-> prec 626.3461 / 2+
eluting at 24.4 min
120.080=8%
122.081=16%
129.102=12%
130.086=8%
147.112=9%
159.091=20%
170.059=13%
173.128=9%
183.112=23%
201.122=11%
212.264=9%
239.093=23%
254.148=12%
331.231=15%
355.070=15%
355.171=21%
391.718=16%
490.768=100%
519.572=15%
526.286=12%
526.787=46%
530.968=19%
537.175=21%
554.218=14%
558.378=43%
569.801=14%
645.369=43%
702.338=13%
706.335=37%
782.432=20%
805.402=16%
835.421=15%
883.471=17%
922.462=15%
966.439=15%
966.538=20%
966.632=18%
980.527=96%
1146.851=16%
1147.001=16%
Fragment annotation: 147.11 y1, 331.23 y3, 645.37 y5, 782.43 y6, 391.72 y6²⁺, 883.47 y7, 980.53 y8, 490.77 y8²⁺, 526.29 y9²⁺, 569.80 y10²⁺, 201.12 b2, 129.10 y1-H2O, 130.09 y1-NH3, 183.11 b2-H2O, 254.15 b3-H2O, 173.13 a2, 159.09 imm(W)
Call: LSAPTHWQLAK (secure)
Chemical formula: C58H90N16O15; Error: +0.4 ppm; Intensity explained: 50%; Backbone bonds with an ion: 8 of 10; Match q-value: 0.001; From protein: 40S ribosomal protein S4 (SS50377_14455, V6LN06); Organism: Spironucleus salmonicida

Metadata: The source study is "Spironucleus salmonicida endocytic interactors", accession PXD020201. Origin (species): Spironucleus salmonicida. Sample details: extract: native anti-HA co-immunoprecipitation eluate. The enzyme used for digestion was trypsin. Mass spectrometer: Orbitrap Fusion Lumos.